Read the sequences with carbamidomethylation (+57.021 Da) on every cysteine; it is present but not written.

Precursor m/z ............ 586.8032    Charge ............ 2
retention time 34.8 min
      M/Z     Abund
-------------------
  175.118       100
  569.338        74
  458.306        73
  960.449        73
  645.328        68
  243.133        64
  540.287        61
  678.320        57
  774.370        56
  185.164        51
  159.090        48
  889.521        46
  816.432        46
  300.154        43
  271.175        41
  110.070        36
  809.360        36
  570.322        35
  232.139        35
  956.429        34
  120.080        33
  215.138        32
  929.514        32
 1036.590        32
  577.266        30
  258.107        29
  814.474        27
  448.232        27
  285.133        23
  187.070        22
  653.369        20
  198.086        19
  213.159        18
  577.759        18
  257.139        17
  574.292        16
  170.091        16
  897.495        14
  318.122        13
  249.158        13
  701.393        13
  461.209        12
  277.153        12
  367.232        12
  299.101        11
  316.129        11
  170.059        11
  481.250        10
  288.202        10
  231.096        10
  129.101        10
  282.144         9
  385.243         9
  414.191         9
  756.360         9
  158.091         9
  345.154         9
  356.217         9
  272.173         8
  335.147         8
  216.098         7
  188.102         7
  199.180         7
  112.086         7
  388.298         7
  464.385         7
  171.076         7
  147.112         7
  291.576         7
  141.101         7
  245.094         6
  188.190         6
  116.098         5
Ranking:
1. VLWEALNDGR (0.99)
Modifications: none | Precursor error: -5.7 ppm | Protein match: Dihydroorotase, multifunctional complex type (Fjoh_0553, A5FMI4) | Location: 295-304 | Taxon: Flavobacterium johnsoniae | Observed mass: 1171.592 Da
Labelled peaks:
  112.086 immonium R-NH3
  158.091 y1-NH3
  159.090 immonium W
  175.118 y1
  185.164 a2
  213.159 b2
  232.139 y2
  461.209 y4
  574.292 y5
  645.328 y6
  756.360 y7-H2O
  774.370 y7
  960.449 y8

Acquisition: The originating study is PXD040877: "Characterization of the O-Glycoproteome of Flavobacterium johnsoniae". Taxonomy: Flavobacterium johnsoniae UW101. The sample: strain: UW101; material: soluble fraction; extract: SDS-PAGE gel bands, trypsin digest. Digestion protease: trypsin. Acquisition instrument: Orbitrap Fusion Lumos.